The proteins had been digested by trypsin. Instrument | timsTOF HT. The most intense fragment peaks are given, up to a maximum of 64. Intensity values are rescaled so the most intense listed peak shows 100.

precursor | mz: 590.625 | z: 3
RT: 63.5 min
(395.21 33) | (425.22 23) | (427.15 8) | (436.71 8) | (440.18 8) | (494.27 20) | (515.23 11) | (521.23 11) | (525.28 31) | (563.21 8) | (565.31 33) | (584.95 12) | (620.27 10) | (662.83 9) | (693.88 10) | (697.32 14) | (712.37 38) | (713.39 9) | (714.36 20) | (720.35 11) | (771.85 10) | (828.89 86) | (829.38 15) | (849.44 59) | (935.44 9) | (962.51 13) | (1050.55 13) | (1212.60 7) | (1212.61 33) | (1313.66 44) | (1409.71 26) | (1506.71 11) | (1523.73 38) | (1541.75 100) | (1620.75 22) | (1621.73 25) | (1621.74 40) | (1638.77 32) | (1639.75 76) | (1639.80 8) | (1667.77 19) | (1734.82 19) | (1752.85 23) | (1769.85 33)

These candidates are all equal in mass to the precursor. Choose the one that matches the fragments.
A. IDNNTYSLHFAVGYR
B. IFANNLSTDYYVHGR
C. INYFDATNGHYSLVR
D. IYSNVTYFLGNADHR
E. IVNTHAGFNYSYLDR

Best fit: A

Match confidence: almost certain, 99%
Assignments: 395.21 y_3, 494.27 y_4, 565.31 y_5, 712.37 y_6, 849.44 y_7, 425.22 y_7 2+, 962.51 y_8, 525.28 y_9 2+, 1212.61 y_10, 1313.66 y_11, 714.36 y_12 2+, 1541.75 y_13, 828.89 y_14 2+, 1409.71 y_12-H2O, 1523.73 y_13-H2O, 1638.77 y_14-H2O, 1639.75 y_14-NH3, 440.18 b_4-NH3, 521.23 b_9-NH3 2+, 584.95 prec-NH3 3+